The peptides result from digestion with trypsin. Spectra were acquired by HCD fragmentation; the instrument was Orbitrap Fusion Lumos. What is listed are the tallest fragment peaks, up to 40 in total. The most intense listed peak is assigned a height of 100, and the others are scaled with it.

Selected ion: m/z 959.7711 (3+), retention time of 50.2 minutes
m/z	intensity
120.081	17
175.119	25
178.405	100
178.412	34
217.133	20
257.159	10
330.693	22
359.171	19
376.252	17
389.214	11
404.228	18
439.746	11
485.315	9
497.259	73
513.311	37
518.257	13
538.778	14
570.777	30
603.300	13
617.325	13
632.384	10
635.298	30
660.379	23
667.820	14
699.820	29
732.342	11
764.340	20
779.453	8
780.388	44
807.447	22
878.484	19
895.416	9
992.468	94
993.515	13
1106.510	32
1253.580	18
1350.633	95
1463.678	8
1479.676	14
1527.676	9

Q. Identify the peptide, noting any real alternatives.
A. [TMTpro]-AHFFADM[Oxidation]EEEPFNPDYVEVDR (confidence 0.99)

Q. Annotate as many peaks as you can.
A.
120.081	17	imm F
175.119	25	y1
178.405	100	n/a
178.412	34	n/a
217.133	20	n/a
257.159	10	b2++
330.693	22	b3++
359.171	19	int. PFN
376.252	17	b1
389.214	11	y3
404.228	18	b4++
439.746	11	b5++
485.315	9	a2
497.259	73	b6++
513.311	37	b2
518.257	13	y4
538.778	14	n/a
570.777	30	b7++
603.300	13	n/a
617.325	13	y5
632.384	10	a3
635.298	30	b8++
660.379	23	b3
667.820	14	n/a
699.820	29	b9++
732.342	11	n/a
764.340	20	b10++
779.453	8	a4
780.388	44	y6
807.447	22	b4
878.484	19	b5
895.416	9	y7
992.468	94	y8
993.515	13	b6
1106.510	32	y9
1253.580	18	y10
1350.633	95	y11
1463.678	8	b10-CH4SO
1479.676	14	y12
1527.676	9	b10

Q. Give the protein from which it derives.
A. Chromodomain-helicase-DNA-binding protein 9 (CHD9, Q3L8U1), residues 757 to 777.

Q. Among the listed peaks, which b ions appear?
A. b1, b2, b3, b4, b5, b6, b7, b8, b9 and b10.